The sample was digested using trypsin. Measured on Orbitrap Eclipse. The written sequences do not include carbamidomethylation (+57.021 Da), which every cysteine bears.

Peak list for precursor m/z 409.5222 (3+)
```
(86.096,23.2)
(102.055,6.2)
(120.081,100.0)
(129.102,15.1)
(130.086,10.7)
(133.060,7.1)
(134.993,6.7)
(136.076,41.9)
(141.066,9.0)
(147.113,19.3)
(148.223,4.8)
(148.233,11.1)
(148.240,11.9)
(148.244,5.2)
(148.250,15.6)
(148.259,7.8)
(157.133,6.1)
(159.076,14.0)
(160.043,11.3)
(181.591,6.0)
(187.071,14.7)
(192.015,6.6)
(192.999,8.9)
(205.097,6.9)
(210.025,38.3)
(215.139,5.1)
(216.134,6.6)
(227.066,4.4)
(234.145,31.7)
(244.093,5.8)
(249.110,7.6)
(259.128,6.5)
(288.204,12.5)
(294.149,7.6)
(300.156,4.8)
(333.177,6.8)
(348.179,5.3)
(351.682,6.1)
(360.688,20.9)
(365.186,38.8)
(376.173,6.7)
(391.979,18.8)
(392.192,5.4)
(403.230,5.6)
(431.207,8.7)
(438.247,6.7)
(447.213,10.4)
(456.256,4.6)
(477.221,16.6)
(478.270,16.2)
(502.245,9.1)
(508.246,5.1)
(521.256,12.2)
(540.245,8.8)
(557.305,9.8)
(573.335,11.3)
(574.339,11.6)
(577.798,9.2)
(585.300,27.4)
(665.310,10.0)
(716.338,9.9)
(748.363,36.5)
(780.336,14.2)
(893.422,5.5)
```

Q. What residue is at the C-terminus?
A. Lysine (K)

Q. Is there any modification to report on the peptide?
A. Yes. Present: oxidation on M9.

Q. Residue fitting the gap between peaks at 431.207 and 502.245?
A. For a gap of 71.038, the match is alanine (A), with residue mass 71.037.

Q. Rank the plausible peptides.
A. FGELDYAHM[Oxidation]K
Assignment confidence: 99%

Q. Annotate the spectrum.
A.
86.096: immonium L/I
102.055: immonium E
120.081: immonium F
129.102: y1-H2O
130.086: y1-NH3
136.076: immonium Y
147.113: y1
205.097: b2
294.149: y2
300.156: internal GEL
431.207: y3
438.247: y4-CH4SO
447.213: y7 2+
502.245: y4
508.246: y9-CH4SO 2+
540.245: y9 2+
665.310: y5
716.338: y6-CH4SO
780.336: y6
893.422: y7